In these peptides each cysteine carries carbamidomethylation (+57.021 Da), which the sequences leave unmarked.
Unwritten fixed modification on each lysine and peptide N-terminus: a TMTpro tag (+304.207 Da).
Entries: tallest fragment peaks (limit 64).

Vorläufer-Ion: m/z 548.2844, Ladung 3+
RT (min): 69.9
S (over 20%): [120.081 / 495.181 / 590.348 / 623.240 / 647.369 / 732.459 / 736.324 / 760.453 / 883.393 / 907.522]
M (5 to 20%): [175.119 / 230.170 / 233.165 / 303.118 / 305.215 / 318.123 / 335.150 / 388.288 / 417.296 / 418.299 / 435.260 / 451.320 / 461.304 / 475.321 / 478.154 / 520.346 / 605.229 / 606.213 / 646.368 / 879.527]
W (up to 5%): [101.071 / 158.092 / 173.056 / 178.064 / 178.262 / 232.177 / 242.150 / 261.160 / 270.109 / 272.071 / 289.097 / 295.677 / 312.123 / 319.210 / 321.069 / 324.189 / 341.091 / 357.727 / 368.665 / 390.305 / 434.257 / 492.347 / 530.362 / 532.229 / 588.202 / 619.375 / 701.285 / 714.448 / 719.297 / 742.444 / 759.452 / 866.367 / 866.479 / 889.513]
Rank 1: LGDGLFLQCCR
Reliability: 99%
Precursor mass error: +1.3 ppm | Bond coverage: 10 of 10 | Residues whose order the peaks leave open: none
Peaks accounted for:
m/z 101.07: Q immonium
m/z 120.08: F immonium
m/z 158.09: y1-NH3
m/z 173.06: GD internal
m/z 175.12: y1
m/z 233.17: LF-CO internal
m/z 242.15: LQ internal
m/z 261.16: LF internal
m/z 289.10: QC internal
m/z 305.22: cleaved tag
m/z 312.12: y4++
m/z 318.12: y2-NH3
m/z 321.07: CC internal
m/z 335.15: y2
m/z 368.67: y5++
m/z 390.31: a1
m/z 418.30: b1
m/z 475.32: b2
m/z 478.15: y3-NH3
m/z 495.18: y3
m/z 590.35: b3
m/z 605.23: y4-H2O
m/z 606.21: y4-NH3
m/z 619.38: a4
m/z 623.24: y4
m/z 647.37: b4
m/z 719.30: y5-NH3
m/z 732.46: a5
m/z 736.32: y5
m/z 742.44: b5-H2O
m/z 760.45: b5
m/z 866.37: y6-NH3
m/z 879.53: a6
m/z 883.39: y6
m/z 889.51: b6-H2O
m/z 907.52: b6

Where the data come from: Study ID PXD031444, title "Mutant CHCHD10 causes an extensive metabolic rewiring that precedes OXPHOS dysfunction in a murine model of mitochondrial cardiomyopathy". Source organism: Mus musculus. Digestion enzyme: trypsin. The instrument in this experiment was Orbitrap Fusion Lumos; ions were fragmented by HCD.